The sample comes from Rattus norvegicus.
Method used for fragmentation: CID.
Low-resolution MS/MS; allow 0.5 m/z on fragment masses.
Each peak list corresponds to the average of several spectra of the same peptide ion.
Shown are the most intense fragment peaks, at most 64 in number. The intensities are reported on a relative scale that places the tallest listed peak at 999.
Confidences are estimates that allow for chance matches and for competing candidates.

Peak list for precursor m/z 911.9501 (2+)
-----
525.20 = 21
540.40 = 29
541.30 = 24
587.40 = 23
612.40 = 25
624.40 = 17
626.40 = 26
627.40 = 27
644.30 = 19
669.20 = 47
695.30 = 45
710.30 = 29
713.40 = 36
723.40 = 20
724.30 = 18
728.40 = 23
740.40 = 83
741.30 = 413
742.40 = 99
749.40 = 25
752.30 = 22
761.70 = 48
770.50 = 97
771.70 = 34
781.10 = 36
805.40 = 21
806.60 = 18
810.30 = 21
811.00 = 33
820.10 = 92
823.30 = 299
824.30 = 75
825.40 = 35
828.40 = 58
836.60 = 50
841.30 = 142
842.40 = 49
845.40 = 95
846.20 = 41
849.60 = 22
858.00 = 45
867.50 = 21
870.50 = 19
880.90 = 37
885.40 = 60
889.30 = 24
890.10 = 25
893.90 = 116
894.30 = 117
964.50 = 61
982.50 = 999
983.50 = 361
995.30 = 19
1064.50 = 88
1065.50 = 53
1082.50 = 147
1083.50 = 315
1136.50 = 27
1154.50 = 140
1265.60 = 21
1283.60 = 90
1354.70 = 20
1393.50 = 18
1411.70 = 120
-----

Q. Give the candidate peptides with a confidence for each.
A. IAVQGAEATPGSPGPARED (99%)

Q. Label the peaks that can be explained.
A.
540.40	b6
587.40	y5
644.30	y6
740.40	b8
741.30	y7
742.40	y7 iso1
770.50	y16^2+
810.30	y8-H2O
820.10	y17^2+
823.30	b9-H2O
824.30	b9-H2O iso1
828.40	y8
841.30	b9
842.40	b9 iso1
845.40	b18^2+
885.40	y9
964.50	y10-H2O
982.50	y10
983.50	y10 iso1
1064.50	b12-H2O
1082.50	b12
1083.50	y11
1136.50	y12-H2O
1154.50	y12
1265.60	y13-H2O
1283.60	y13
1411.70	y15

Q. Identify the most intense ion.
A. m/z 982.50 is y10: the last 10 residues (PGSPGPARED), charge 1+.

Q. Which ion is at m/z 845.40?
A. For m/z 845.40, the assignment is b18^2+: the first 18 residues (IAVQGAEATPGSPGPARE), charge 2+.

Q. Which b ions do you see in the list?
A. b6, b8, b9, b12 and b18.